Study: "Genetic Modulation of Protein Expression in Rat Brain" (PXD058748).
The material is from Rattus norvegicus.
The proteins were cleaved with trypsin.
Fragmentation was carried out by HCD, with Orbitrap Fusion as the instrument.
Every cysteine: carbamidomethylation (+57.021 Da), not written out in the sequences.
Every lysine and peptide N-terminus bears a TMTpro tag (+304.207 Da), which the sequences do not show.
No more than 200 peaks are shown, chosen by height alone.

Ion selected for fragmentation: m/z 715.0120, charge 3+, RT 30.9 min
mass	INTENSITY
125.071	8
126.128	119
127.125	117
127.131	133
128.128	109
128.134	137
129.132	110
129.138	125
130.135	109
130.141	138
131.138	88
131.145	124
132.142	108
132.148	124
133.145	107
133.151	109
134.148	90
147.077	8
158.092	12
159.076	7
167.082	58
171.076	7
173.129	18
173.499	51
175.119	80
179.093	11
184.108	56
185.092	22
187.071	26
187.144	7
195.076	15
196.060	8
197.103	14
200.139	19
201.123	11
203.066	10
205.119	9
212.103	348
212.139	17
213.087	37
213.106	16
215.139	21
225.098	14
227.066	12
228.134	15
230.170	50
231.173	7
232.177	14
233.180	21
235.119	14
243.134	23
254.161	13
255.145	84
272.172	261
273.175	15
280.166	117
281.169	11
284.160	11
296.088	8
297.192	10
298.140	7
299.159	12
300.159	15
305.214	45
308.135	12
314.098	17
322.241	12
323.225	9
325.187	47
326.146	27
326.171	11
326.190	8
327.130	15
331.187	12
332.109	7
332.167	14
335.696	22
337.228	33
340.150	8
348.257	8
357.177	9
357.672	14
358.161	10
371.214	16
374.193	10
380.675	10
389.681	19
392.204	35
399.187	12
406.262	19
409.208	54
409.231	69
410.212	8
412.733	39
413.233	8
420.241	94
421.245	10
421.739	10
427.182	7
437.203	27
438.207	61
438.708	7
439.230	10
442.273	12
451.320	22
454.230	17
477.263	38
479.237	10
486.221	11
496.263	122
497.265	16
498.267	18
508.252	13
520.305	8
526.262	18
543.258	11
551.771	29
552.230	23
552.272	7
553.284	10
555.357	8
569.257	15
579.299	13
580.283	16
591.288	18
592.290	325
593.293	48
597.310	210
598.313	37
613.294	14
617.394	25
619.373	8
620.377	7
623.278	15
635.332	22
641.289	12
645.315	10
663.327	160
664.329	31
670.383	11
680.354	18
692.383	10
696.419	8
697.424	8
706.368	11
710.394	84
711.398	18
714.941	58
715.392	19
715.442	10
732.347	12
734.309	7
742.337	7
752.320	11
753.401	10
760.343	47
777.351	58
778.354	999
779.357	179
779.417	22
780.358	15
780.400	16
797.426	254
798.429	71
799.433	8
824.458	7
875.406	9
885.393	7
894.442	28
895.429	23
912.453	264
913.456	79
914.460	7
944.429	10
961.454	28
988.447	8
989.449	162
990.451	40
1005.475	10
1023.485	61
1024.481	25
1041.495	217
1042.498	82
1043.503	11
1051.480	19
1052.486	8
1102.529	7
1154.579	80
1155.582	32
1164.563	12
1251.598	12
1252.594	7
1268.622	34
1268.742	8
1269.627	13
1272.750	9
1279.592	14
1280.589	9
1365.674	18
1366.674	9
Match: DGDADPNLEDSLTSHPR (prob. 99%)
PTMs: only the fixed ones
Monoisotopic mass: 2142.0150 Da
Bonds covered: 16 of 16
Species: Rattus norvegicus
Order not shown by the fragments: none
Fragment ions:
y1+ 175.119
y2+ 272.172
y3+ 409.231
y3++ 205.119
y4+ 496.263
y5+ 597.310
y5++ 299.159
y6+ 710.394
y7+ 797.426
y8+ 912.453
y9+ 1041.495
y10+ 1154.579
y11+ 1268.622
y12+ 1365.674
b1+ 420.241
b2+ 477.263
b3+ 592.290
b4+ 663.327
b5+ 778.354
b6+ 875.406
b7+ 989.449
b8+ 1102.529
y1-NH3+ 158.092
y2-H2O+ 254.161
y2-NH3+ 255.145
y3-NH3+ 392.204
y4-NH3+ 479.237
y5-H2O+ 579.299
y5-NH3+ 580.283
y6-H2O+ 692.383
y7-H2O+ 779.417
y7-NH3+ 780.400
y8-H2O+ 894.442
y8-NH3+ 895.429
y9-H2O+ 1023.485
y11-NH3+ 1251.598
y13-NH3++ 732.347
b4-H2O+ 645.315
b5-H2O+ 760.343
a4+ 635.332
a7+ 961.454
int DA-CO 159.076
int SL-CO 173.129
int PN-CO 184.108
int DP-CO 185.092
int DA 187.071
int LT-CO 187.144
int SH-CO 197.103
int NL-CO 200.139
int SL 201.123
int DS 203.066
int PN 212.103
int DP 213.087
int LT 215.139
int SH 225.098
int NL 228.134
int HP 235.119
int LE 243.134
int TSH-H2O 308.135
int EDS-H2O 314.098
int PNL 325.187
int TSH 326.146
int DPN 327.130
int EDS 332.109
int LED-H2O 340.150
int NLE 357.177
int LED 358.161
int LTSH 439.230
int PNLE 454.230
int PNLED 569.257
cleaved tag 305.214
reporter ion 126.128
reporter ion 127.125
reporter ion 127.131
reporter ion 128.128
reporter ion 128.134
reporter ion 129.132
reporter ion 129.138
reporter ion 130.135
reporter ion 130.141
reporter ion 131.138
reporter ion 131.145
reporter ion 132.142
reporter ion 132.148
reporter ion 133.145
reporter ion 133.151
reporter ion 134.148
int PN iso1 213.106
y2+ iso1 273.175
int PNL iso1 326.190
b1+ iso1 421.245
y4+ iso1 497.265
b3+ iso1 593.293
y5+ iso1 598.313
b4+ iso1 664.329
y6+ iso1 711.398
b5+ iso1 779.357
b5+ iso2 780.358
y7+ iso1 798.429
y7+ iso2 799.433
y8+ iso1 913.456
y8+ iso2 914.460
b7+ iso1 990.451
y9-H2O+ iso1 1024.481
y9+ iso1 1042.498
y9+ iso2 1043.503
y10+ iso1 1155.582
y11-NH3+ iso1 1252.594
y11+ iso1 1269.627
y12+ iso1 1366.674